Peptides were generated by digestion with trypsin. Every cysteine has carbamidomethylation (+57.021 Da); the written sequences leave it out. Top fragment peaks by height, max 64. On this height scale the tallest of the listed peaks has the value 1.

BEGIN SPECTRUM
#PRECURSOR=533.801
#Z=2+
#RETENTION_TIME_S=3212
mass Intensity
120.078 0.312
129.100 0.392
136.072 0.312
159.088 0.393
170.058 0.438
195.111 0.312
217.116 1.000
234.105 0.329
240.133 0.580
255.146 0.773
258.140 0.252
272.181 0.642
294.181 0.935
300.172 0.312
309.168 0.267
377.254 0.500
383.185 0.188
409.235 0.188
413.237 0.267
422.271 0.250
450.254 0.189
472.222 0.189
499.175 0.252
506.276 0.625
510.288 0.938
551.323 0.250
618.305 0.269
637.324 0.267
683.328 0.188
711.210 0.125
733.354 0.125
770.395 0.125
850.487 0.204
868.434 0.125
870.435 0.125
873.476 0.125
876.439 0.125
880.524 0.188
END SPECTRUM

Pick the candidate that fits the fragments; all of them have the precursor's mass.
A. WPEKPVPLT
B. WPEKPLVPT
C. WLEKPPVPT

The answer is C, WLEKPPVPT. Compare the matched b and y ions: 1 for A, 3 for B and 6 for C.

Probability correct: 0.99
Identified fragments:
217.116 y2
272.181 a2
294.181 internal-PPV
300.172 b2
413.237 y4
510.288 y5
637.324 b5-17
850.487 b7
880.524 y8